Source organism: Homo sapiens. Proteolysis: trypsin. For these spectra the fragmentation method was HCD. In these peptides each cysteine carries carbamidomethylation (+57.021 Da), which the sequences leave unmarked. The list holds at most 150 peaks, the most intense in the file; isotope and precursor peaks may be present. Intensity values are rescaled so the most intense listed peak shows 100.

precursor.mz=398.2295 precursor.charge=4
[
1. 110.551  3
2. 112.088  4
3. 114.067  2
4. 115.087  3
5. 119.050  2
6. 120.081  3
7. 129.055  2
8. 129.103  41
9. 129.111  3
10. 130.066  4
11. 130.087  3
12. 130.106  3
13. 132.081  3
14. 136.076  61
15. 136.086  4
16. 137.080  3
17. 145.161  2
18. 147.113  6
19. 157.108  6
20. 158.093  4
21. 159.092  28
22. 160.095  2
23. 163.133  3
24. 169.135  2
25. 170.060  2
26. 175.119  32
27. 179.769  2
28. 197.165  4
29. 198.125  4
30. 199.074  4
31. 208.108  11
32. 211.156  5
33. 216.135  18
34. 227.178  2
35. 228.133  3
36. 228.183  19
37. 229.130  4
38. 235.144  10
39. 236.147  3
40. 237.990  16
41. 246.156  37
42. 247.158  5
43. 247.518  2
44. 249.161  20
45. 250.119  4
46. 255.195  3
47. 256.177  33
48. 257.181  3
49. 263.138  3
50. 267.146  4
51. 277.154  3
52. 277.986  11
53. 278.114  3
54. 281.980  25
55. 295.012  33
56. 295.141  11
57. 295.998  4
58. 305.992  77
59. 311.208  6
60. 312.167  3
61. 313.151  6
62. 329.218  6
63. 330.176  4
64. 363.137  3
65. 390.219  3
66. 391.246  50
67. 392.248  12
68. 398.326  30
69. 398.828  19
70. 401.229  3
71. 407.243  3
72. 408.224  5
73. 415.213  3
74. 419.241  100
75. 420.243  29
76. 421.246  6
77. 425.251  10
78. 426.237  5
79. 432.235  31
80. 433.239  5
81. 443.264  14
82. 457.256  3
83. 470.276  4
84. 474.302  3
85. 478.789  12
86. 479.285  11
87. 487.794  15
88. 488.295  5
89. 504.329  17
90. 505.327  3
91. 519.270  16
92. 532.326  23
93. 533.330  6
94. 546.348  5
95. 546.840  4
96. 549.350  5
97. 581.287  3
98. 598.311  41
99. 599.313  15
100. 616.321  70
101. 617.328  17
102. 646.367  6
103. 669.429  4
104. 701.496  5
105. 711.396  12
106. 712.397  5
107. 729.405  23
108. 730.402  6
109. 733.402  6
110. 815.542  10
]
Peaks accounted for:
175.12  y(1) +R
246.16  y(2) +A
432.24  y(3) +W
519.27  y(4) +S
616.32  y(5) +P
729.41  y(6) +L
256.18  b(2) +RV
419.24  b(3) +Y
532.33  b(4) +L
646.37  b(5) +N
733.40  b(6) +S
487.79  b(8)^2 +KL
157.11  y(1)-H2O
158.09  y(1)-NH3
229.13  y(2)-NH3
415.21  y(3)-NH3
208.11  y(3)-NH3^2
598.31  y(5)-H2O
711.40  y(6)-H2O
120.08  b(2)-NH3^2
401.23  b(3)-H2O
478.79  b(8)-H2O^2
129.11  a(1)
228.18  a(2)
391.25  a(3)
504.33  a(4)
198.13  internal SK-H2O
216.14  internal SK
228.13  internal LN
235.14  internal VY-CO
249.16  internal YL-CO
263.14  internal VY
277.15  internal YL
311.21  internal SKL-H2O
312.17  internal NSK-H2O
329.22  internal SKL
330.18  internal NSK
443.26  internal LNSK
112.09  imm(R-NH3)
136.08  imm(Y)
159.09  imm(W)
137.08  imm(Y)+i
160.10  imm(W)+i
236.15  internal VY-CO+i
247.16  y(2)+i
257.18  b(2)+i
392.25  a(3)+i
420.24  b(3)+i
421.25  b(3)+2i
433.24  y(3)+i
488.30  b(8)^2+i
533.33  b(4)+i
599.31  y(5)-H2O+i
617.33  y(5)+i
712.40  y(6)-H2O+i
730.40  y(6)+i
Top hit: RVYLNSKLPSWAR
Match probability: 0.99
Modified residues: none | Molecular formula: C73H116N22O18 | Theoretical neutral mass: 1588.8838 Da | Precursor mass error: +3.2 ppm | Matched intensity: 67% | Bonds covered: 11 of 12 | Protein's organism: Homo sapiens | Measured neutral mass: 1588.889 Da | Residues whose order the peaks leave open: R1-V2